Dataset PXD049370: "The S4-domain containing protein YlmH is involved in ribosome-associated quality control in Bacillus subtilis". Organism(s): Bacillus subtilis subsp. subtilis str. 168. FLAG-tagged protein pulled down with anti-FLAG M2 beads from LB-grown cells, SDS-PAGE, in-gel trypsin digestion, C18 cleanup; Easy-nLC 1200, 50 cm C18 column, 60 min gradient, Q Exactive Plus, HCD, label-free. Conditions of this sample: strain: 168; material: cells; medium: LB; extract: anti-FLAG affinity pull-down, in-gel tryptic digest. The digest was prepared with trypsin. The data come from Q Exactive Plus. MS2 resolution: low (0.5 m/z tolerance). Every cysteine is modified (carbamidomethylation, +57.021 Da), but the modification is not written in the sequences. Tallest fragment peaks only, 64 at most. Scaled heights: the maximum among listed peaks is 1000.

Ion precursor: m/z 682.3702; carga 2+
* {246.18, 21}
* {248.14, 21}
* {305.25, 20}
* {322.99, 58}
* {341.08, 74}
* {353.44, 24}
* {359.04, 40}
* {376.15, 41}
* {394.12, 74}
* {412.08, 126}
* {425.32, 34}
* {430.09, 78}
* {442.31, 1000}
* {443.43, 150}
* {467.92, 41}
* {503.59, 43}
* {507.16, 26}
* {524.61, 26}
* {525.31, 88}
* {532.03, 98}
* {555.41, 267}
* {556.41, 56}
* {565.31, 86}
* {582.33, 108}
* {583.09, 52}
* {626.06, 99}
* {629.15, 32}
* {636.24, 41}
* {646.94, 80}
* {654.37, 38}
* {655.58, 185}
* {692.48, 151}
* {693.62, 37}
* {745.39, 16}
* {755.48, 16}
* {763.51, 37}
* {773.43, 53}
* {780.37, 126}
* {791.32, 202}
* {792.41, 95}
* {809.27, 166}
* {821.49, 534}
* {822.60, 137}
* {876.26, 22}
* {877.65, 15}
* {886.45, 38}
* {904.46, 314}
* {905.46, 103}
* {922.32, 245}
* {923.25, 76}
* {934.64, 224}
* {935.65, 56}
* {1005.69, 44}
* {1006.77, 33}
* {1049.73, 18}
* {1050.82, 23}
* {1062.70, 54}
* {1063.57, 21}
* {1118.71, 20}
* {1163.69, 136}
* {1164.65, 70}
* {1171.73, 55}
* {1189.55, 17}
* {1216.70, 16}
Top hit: [+42.0106]-ASTGAIEHIPVAR (70%)
Marked peaks:
* {246.18, 21} y2
* {248.14, 21} ?
* {305.25, 20} ?
* {322.99, 58} ?
* {341.08, 74} b4-H2O
* {353.44, 24} ?
* {359.04, 40} b4
* {376.15, 41} ?
* {394.12, 74} ?
* {412.08, 126} b5-H2O
* {425.32, 34} y4-NH3
* {430.09, 78} b5
* {442.31, 1000} y4
* {443.43, 150} y4 M+1
* {467.92, 41} y8++
* {503.59, 43} ?
* {507.16, 26} ?
* {524.61, 26} ?
* {525.31, 88} b6-H2O
* {532.03, 98} y10++
* {555.41, 267} y5
* {556.41, 56} y5 M+1
* {565.31, 86} ?
* {582.33, 108} y11++
* {583.09, 52} ?
* {626.06, 99} y12++
* {629.15, 32} ?
* {636.24, 41} ?
* {646.94, 80} ?
* {654.37, 38} b7-H2O
* {655.58, 185} ?
* {692.48, 151} y6
* {693.62, 37} y6 M+1
* {745.39, 16} ?
* {755.48, 16} ?
* {763.51, 37} ?
* {773.43, 53} ?
* {780.37, 126} ?
* {791.32, 202} b8-H2O
* {792.41, 95} b8-H2O M+1
* {809.27, 166} b8
* {821.49, 534} y7
* {822.60, 137} y7 M+1
* {876.26, 22} ?
* {877.65, 15} ?
* {886.45, 38} ?
* {904.46, 314} b9-H2O
* {905.46, 103} b9-H2O M+1
* {922.32, 245} ?
* {923.25, 76} ?
* {934.64, 224} y8
* {935.65, 56} y8 M+1
* {1005.69, 44} y9
* {1006.77, 33} y9 M+1
* {1049.73, 18} ?
* {1050.82, 23} ?
* {1062.70, 54} y10
* {1063.57, 21} y10 M+1
* {1118.71, 20} b11
* {1163.69, 136} y11
* {1164.65, 70} y11 M+1
* {1171.73, 55} b12-H2O
* {1189.55, 17} b12
* {1216.70, 16} ?